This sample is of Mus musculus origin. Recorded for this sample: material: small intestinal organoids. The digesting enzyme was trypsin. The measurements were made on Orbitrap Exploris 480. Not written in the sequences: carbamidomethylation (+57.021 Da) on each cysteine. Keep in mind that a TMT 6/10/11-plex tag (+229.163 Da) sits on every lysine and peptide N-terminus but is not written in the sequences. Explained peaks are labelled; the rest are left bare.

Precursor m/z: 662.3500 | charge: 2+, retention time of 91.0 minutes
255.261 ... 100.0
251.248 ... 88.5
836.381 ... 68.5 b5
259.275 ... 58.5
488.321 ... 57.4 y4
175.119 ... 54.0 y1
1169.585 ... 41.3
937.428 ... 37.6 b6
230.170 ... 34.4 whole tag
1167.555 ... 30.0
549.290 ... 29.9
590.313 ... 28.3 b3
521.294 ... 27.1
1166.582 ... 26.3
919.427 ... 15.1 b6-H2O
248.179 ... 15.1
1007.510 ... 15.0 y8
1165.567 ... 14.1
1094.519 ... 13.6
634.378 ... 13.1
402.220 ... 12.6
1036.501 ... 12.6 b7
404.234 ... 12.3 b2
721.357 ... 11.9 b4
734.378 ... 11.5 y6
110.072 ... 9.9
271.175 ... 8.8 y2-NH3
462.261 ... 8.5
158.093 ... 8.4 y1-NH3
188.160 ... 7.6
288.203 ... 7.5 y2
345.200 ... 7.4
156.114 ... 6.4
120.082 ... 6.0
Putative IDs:
  SSWMDTVIR - very high, 99%
Elemental formula: C55[13C]4H95N14[15N]O17S; Bonds covered: 8 of 8; Organism: Mus musculus; Cleavage: one end was not made by the enzyme